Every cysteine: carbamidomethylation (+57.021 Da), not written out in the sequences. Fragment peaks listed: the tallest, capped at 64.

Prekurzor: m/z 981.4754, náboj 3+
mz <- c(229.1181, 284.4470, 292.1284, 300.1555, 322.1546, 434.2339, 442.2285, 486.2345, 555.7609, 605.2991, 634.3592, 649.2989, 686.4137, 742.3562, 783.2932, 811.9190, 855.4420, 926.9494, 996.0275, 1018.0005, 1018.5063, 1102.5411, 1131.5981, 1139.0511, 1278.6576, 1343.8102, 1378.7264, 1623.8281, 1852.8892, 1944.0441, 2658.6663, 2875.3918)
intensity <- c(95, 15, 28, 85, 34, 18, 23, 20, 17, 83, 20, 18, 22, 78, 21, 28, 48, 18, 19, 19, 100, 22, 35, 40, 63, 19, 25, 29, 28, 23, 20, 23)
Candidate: DLAWYQNSLNDGSTVFIYLHGNTGTR
Estimated confidence: strong
Modified residues: none; Molecular formula: C131H192N36O42; Bond coverage: 12 of 25; Precursor neutral mass: 2941.404 Da
Labelled peaks:
mz,ion
229.1181,b2
292.1284,int YQ
300.1555,b3
434.2339,y4
486.2345,b4
605.2991,y6
649.2989,b5
742.3562,y7
811.9190,y15++
855.4420,y8
1018.0005,y19-NH3++
1018.5063,y9
1131.5981,y10
1139.0511,y21-NH3++
1278.6576,y11

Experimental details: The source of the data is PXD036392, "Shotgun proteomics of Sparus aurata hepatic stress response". The biological source of the sample is Sparus aurata. Sample details: material: liver; trial: overcrowding; time: 54 days. Proteolytic enzyme: trypsin. The mass spectrometer was Q Exactive.